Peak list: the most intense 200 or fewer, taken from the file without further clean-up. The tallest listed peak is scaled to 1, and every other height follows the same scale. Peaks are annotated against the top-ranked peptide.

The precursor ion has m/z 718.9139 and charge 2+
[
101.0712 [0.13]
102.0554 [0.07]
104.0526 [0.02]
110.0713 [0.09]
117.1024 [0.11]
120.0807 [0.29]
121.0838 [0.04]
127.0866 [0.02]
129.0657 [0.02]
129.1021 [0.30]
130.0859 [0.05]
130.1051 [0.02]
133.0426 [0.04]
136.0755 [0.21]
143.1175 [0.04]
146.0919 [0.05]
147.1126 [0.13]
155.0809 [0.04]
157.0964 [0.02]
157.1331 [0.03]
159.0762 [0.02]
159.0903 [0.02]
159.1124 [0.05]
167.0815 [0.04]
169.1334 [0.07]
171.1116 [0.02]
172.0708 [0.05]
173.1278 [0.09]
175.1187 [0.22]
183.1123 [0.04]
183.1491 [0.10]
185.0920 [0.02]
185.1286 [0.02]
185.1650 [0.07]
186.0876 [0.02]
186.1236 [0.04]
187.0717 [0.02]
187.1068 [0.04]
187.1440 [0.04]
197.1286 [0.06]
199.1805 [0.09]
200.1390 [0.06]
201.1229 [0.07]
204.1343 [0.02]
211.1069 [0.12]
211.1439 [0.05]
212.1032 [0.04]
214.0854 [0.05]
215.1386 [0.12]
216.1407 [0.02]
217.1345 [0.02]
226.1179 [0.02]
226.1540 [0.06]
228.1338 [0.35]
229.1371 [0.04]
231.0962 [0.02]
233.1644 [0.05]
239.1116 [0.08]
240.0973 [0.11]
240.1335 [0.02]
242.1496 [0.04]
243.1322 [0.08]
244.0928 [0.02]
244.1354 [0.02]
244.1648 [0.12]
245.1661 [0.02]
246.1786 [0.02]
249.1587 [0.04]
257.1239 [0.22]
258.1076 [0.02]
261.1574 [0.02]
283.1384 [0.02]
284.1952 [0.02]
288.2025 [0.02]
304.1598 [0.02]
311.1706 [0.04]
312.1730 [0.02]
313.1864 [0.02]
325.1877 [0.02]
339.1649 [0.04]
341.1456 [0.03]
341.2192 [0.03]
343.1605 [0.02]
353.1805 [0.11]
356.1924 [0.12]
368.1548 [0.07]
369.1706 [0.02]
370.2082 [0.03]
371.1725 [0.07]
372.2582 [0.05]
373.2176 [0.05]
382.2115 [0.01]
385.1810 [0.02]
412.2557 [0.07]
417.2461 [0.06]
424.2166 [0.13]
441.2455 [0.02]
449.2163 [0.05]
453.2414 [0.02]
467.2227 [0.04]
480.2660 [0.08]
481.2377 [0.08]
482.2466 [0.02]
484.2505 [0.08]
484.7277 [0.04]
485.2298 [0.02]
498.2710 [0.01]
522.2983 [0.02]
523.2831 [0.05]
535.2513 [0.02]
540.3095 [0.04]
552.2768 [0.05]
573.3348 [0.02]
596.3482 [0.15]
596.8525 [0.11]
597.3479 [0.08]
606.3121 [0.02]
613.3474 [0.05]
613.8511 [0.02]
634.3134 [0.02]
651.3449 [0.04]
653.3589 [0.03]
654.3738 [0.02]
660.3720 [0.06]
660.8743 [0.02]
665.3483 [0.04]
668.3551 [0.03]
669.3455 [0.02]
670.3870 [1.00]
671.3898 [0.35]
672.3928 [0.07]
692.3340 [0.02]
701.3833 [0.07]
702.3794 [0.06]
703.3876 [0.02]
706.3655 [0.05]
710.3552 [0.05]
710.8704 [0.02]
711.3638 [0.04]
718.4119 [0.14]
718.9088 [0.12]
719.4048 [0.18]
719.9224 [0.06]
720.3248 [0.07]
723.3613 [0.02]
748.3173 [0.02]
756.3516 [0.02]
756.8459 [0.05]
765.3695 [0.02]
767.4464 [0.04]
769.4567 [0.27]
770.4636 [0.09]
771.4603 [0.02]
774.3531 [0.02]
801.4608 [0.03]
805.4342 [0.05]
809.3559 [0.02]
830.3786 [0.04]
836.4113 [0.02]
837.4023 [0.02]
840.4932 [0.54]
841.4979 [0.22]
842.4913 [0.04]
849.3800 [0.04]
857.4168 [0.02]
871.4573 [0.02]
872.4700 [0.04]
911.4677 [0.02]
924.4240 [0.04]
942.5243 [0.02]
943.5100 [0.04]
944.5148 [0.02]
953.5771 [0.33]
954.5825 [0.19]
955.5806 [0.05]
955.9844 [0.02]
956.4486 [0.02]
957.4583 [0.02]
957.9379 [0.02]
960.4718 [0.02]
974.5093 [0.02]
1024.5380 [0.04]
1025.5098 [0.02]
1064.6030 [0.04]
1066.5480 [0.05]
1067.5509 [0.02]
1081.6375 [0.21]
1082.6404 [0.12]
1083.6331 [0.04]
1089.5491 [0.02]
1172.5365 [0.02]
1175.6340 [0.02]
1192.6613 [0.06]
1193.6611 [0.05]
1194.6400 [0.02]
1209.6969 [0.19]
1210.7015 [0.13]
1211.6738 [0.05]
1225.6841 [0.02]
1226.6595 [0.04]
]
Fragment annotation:
175.12  y1
304.16  y2
417.25  y3
573.33  y5
670.39  y6
769.46  y7
840.49  y8
953.58  y9
1081.64  y10
1209.70  y11
228.13  b2
356.19  b3
484.25  b4
767.45  b7
653.36  y6-NH3
1064.60  y10-NH3
1192.66  y11-NH3
596.35  y11-H2O(2+)
660.37  y12-H2O(2+)
211.11  b2-NH3
339.16  b3-NH3
467.22  b4-NH3
651.34  b6-NH3
200.14  a2
127.09  int(PG-CO)
129.10  int(GV-CO)
143.12  int(AV-CO)
155.08  int(PG)
157.10  int(GV)
157.13  int(LA-CO)
169.13  int(VP-CO)
171.11  int(AV)
185.13  int(LA)
197.13  int(VP)
215.14  int(LE-CO)
242.15  int(QL)
243.13  int(LE)
257.12  int(QQ)
284.20  int(LAV)
313.19  int(QLA)
325.19  int(AVPG)
370.21  int(QQL)
385.18  int(QQQ)
412.26  int(QLAV)
441.25  int(QQLA)
101.07  Imm-Q
102.06  Imm-E
130.11  int(GV-CO) M+1
216.14  int(LE-CO) M+1
229.14  b2 M+1
244.14  int(LE) M+1
596.85  y11-H2O(2+) M+1
660.87  y12-H2O(2+) M+1
671.39  y6 M+1
672.39  y6 M+2
770.46  y7 M+1
771.46  y7 M+2
841.50  y8 M+1
954.58  y9 M+1
955.58  y9 M+2
1082.64  y10 M+1
1193.66  y11-NH3 M+1
1210.70  y11 M+1
Proposed sequence: VQQQLAVPGVLER - confident
Formula: C63H109N19O19; Calculated mass: 1435.8147 Da; Mass error: -1.0 ppm; Cleavages seen: 10 of 12; Protein: Glutathione synthetase (100119189, A0A7M7QND2); Organism: Nasonia vitripennis

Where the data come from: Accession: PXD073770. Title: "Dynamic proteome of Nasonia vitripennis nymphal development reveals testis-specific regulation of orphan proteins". Source organism: Nasonia vitripennis. The digestion used trypsin. Acquisition was done on Q Exactive HF.